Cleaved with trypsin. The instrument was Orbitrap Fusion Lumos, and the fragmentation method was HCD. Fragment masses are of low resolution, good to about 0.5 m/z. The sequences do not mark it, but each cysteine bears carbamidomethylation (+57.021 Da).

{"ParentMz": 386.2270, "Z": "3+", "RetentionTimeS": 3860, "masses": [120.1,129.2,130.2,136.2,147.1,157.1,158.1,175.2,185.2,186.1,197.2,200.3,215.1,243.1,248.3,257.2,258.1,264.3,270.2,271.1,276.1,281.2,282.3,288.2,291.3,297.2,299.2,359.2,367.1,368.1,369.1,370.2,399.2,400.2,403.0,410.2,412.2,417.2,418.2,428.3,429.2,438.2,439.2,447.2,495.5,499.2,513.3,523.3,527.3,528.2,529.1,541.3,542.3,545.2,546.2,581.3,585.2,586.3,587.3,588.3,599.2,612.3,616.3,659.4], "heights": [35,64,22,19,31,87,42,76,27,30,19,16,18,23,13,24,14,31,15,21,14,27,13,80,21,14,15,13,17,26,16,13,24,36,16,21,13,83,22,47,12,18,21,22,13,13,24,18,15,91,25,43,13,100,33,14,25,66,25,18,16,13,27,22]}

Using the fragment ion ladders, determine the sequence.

Precursor neutral mass is 1155.659 Da (m/z 386.2270, charge state 3+).

The y series is read from the C-terminus and starts from water plus a proton (19.018):
y1 175.2: +156.2 = R
y2 288.2: +113.0 = L/I
y3 417.2: +129.0 = E
y4 545.2: +128.0 = K/Q
y5 616.3: +71.1 = A
Delta mass, final y ion to intact peptide (MH+): 540.4 = a gap that this step does not resolve

b series, N-terminal end first, starting from the mass of a proton (1.007):
b2 186.1: +185.1 = tentatively A + N, or G + K/Q, order unknown
b3 299.2: +113.1 = L/I
b4 428.3: +129.1 = E
b5 541.3: +113.0 = L/I
b6 612.3: +71.0 = A

Together the steps give <gap 185.1>LELA(K/Q)ELR, with each open stretch written as its mass. I and L are not distinguished.

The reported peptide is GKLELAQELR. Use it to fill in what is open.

185.1 Da is GK, whose residues add up to 185.116.
Total: 1155.661 Da calculated, 1155.659 Da from the precursor.

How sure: 99%
Identified fragments:
ion	m/z
y(1)-H2O+	157.1
y(1)+	175.2
b(2)+	186.1
y(2)-H2O+	270.2
b(3)-H2O+	281.2
y(2)+	288.2
b(3)+	299.2
y(3)-H2O+	399.2
b(4)-H2O+	410.2
y(3)+	417.2
y(3)+ isotope	418.2
b(4)+	428.3
b(4)+ isotope	429.2
b(5)-H2O+	523.3
y(4)-H2O+	527.3
b(5)+	541.3
b(5)+ isotope	542.3
y(4)+	545.2
y(4)+ isotope	546.2
b(6)+	612.3
y(5)+	616.3